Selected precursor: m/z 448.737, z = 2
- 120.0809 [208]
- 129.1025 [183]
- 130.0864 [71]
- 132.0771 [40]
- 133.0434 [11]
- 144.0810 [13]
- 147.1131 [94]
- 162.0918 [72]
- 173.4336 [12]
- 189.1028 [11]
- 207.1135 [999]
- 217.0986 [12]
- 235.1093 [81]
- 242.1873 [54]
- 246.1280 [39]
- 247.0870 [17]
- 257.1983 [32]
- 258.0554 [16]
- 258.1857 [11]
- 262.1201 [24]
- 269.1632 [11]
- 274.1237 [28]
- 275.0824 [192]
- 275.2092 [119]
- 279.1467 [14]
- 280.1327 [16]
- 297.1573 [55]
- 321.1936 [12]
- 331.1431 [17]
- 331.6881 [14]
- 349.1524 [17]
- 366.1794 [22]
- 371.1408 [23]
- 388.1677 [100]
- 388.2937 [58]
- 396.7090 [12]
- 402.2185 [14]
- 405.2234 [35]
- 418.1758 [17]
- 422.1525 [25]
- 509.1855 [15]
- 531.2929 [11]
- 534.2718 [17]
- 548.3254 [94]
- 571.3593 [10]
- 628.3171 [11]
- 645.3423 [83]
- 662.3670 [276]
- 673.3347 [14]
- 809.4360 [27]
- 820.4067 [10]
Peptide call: SFNC[Carbamidomethyl]LKK - 0.99
Molecular formula: C39H65N11O11S; Calculated mass: 895.4586 Da; Bond coverage: 6 of 6; Protein's organism: Fusobacterium nucleatum; Precursor neutral mass: 895.459 Da; Residues whose order the peaks leave open: none
Ion assignments:
* 147.1131 = y1 +K
* 275.2092 = y2 +K
* 388.2937 = y3 +L
* 548.3254 = y4 +C[Carbamidomethyl]
* 662.3670 = y5 +N
* 331.6881 = y5^2
* 809.4360 = y6 +F
* 405.2234 = y6^2
* 235.1093 = b2 +SF
* 349.1524 = b3 +N
* 509.1855 = b4 +C[Carbamidomethyl]
* 129.1025 = y1-H2O
* 130.0864 = y1-NH3
* 257.1983 = y2-H2O
* 258.1857 = y2-NH3
* 531.2929 = y4-NH3
* 645.3423 = y5-NH3
* 396.7090 = y6-NH3^2
* 217.0986 = b2-H2O
* 331.1431 = b3-H2O
* 207.1135 = a2
* 242.1873 = int LK
* 246.1280 = int C[Carbamidomethyl]L-CO
* 247.0870 = int NC[Carbamidomethyl]-CO
* 262.1201 = int FN
* 274.1237 = int C[Carbamidomethyl]L
* 275.0824 = int NC[Carbamidomethyl]
* 388.1677 = int NC[Carbamidomethyl]L
* 402.2185 = int C[Carbamidomethyl]LK
* 422.1525 = int FNC[Carbamidomethyl]
* 120.0809 = imm F
* 133.0434 = imm C(cam)

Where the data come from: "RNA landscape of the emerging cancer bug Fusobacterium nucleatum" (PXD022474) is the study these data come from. Sample organism: Fusobacterium nucleatum subsp. nucleatum ATCC 23726. Recorded for this sample: strain: ATCC 23726. Digestion protease: trypsin. Tandem mass spectra were obtained on Orbitrap Fusion by means of HCD fragmentation.